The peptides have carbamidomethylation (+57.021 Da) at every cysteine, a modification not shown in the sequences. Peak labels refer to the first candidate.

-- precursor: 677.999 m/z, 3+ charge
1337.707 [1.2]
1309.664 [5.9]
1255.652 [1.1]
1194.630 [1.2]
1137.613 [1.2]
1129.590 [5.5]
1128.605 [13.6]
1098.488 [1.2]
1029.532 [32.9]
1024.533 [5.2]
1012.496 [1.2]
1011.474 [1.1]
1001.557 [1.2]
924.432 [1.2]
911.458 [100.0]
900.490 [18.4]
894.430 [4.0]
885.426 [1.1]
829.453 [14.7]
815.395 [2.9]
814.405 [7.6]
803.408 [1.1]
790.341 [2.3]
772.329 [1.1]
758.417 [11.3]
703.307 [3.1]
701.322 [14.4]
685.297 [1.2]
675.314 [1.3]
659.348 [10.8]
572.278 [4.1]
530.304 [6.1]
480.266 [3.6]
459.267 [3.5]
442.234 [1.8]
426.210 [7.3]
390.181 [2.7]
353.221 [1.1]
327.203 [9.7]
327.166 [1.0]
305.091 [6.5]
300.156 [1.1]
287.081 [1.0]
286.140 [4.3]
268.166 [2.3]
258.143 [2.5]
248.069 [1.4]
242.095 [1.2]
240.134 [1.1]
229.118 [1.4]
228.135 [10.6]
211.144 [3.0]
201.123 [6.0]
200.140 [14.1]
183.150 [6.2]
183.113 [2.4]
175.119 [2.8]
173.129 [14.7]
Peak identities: 924.43 [y_8], 1011.47 [y_9 +S], 1098.49 [y_10 +S], 240.13 [b_3 +APA], 442.23 [b_5 +TT]
Rank 1: APATTPPINASSSDEADFIK (probable, 90%)
Mods: none
Chemical formula: C88H138N22O33
Share of listed intensity explained: 2%
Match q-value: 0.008
From protein: ATP synthase subunit K (BJF96_g6910, A0A2J8CVV1)
Order taken from the database: A1-A3, P6-A10, S13-K20

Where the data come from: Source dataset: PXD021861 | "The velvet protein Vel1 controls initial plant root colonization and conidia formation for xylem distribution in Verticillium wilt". The sample was sourced from Verticillium dahliae JR2. Recorded for this sample: strain: JR2; material: mycelium; medium: potato dextrose medium; time: 72 h growth; extract: GFP-Trap affinity pull-down. The enzyme used for digestion was trypsin. Mass spectrometer used: Q Exactive HF. The peak lists were processed by MaxQuant, which moves fragments of known charge to their 1+ m/z.